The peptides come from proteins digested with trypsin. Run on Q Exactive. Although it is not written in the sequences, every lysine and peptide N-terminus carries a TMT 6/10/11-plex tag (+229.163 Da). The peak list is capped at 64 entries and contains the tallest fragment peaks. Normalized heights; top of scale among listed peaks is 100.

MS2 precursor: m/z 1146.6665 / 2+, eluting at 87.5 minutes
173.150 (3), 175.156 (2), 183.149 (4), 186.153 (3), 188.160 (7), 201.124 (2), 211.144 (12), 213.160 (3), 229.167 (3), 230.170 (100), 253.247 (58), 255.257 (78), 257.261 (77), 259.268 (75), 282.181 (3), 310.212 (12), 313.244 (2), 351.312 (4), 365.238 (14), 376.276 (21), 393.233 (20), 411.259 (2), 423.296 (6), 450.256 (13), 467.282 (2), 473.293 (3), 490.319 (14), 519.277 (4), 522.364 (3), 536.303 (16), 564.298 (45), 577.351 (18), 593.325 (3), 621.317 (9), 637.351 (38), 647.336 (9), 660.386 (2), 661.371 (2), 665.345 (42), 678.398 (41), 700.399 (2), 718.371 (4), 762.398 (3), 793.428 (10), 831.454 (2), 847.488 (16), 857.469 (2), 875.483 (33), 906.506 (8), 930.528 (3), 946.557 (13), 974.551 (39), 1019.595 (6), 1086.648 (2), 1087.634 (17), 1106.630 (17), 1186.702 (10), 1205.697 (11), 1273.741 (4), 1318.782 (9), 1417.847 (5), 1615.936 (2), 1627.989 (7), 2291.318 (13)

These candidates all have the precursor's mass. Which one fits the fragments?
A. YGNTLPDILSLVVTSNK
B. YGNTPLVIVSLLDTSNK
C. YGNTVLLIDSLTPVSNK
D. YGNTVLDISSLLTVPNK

YGNTPLVIVSLLDTSNK, labeled B. Matches (b and y ions) = 11 for A, 22 for B, 8 for C and 7 for D.

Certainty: 99%
Annotation: 376.28: y1; 490.32: y2; 577.35: y3; 678.40: y4; 793.43: y5; 906.51: y6; 1019.60: y7; 1106.63: y8; 1205.70: y9; 1318.78: y10; 1417.85: y11; 1627.99: y13; 393.23: b1; 450.26: b2; 564.30: b3; 665.35: b4; 762.40: b5; 875.48: b6; 974.55: b7; 1087.63: b8; 1186.70: b9; 1273.74: b10; 473.29: y2-17; 660.39: y4-18; 661.37: y4-17; 647.34: b4-18; 857.47: b6-18; 365.24: a1; 536.30: a3; 637.35: a4; 847.49: a6; 946.56: a7; 183.15: PL-28 internal; 201.12: SL internal; 211.14: PL internal; 213.16: LV internal; 310.21: PLV internal; 411.26: TPLV internal; 423.30: PLVI internal; 522.36: PLVIV internal; 230.17: intact tag